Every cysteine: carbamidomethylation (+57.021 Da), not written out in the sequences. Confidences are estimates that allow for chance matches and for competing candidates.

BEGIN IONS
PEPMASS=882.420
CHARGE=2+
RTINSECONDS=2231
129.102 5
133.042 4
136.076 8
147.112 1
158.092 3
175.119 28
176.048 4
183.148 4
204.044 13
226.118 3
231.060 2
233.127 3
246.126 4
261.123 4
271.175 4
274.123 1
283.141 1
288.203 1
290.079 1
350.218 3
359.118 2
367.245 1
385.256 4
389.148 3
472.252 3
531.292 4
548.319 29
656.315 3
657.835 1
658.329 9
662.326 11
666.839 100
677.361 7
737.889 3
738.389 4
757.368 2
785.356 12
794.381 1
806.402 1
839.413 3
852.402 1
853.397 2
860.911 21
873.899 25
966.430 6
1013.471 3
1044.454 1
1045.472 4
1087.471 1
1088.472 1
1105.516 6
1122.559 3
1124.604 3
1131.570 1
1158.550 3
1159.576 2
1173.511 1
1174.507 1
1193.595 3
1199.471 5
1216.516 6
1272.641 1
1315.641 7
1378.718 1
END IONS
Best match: [Carbamyl]-CIDPIRCEEPYLR
Probability: 90%
Mods: carbamylation on the N-terminus
Formula: C74H118N22O24S2
Theoretical neutral mass: 1762.8131 Da
Explained intensity: 72%
Species: Homo sapiens
Interpreted peaks:
y10^2 666.84
y4 548.32
y1 175.12
parent-NH3^2 873.90
b1 204.04
PIRCEE internal 785.36
y10-NH3^2 658.33
Imm-Y 136.08
y10-NH3 1315.64
y5 677.36
b9 1216.52
y7 966.43
y8-NH3 1105.52
b9-NH3 1199.47
a1 176.05
PY internal 261.12
Imm-C(cam) 133.04
y4-NH3 531.29
y2-NH3 271.18
PIRCE internal 656.32
y1-NH3 158.09
PY-CO internal 233.13
y10-H2O^2 657.84
b8 iso1 1088.47
b8 1087.47
y2 288.20
CE internal 290.08
y6 806.40
PIR internal 367.25

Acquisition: Sampled organism(s): Homo sapiens. Sample details: material: lung tissue; clinical group: adjacent non-tumor lung; method: label-free LC-MS/MS, Q Exactive, basic reversed-phase fractionation; fraction: bRPLC fraction 08. Proteolytic enzyme: trypsin. Fragmentation was done with HCD.